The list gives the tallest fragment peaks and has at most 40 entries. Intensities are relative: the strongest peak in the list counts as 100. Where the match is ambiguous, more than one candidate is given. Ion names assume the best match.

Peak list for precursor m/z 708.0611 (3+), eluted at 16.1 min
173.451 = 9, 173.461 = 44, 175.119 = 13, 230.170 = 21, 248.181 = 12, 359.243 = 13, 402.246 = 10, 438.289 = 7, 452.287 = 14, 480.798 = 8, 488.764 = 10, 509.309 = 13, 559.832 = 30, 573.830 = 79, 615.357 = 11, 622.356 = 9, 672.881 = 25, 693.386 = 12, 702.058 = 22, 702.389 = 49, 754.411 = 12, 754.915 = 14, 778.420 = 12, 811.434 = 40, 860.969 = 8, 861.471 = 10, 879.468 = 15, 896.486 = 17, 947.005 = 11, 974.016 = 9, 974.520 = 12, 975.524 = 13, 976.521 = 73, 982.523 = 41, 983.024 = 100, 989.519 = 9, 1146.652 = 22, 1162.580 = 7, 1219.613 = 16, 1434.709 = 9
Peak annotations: [(175.119, "y1 +R"), (402.246, "y4 +AVG"), (615.357, "y6 +NV"), (778.420, "y7 +Y"), (879.468, "y8 +T"), (976.521, "y9 +P"), (488.764, "y9(2+)"), (1162.580, "y11 +GE"), (1219.613, "y12 +G"), (1434.709, "y14 +SQ"), (452.287, "b4(2+)"), (480.798, "b5(2+) +G"), (509.309, "b6(2+) +G"), (1146.652, "b7 +E"), (573.830, "b7(2+)"), (622.356, "b8(2+) +P"), (672.881, "b9(2+) +T"), (754.411, "b10(2+) +Y"), (811.434, "b11(2+) +N"), (860.969, "b12(2+) +V"), (896.486, "b13(2+) +A"), (702.058, "p-H2O(3+)"), (702.389, "p-NH3(3+)"), (230.170, "cleaved tag"), (754.915, "b10(2+) iso1"), (861.471, "b12(2+) iso1")]
Candidate peptides:
* [TMT6plex]-TK[TMT6plex]SQGGEPTYNVAVGR [99%]
Mods: a TMT 6/10/11-plex tag on the N-terminus and a TMT 6/10/11-plex tag on K2
Calculated monoisotopic mass: 2121.1584 Da
Matched intensity: 63%
Bonds covered: 12 of 15
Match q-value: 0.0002
Precursor neutral mass: 2121.161 Da
Residues whose order the peaks leave open: T1-K2, S3-Q4, V14-G15

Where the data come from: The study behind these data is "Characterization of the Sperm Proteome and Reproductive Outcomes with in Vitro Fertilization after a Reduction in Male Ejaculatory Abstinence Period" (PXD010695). The biological material was derived from Homo sapiens. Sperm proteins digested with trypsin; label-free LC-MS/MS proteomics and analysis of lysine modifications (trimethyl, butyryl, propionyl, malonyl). Sample conditions: material: sperm from semen; clinical group: normal. Proteins were proteolysed with trypsin. Run on Orbitrap Fusion, fragmented with HCD.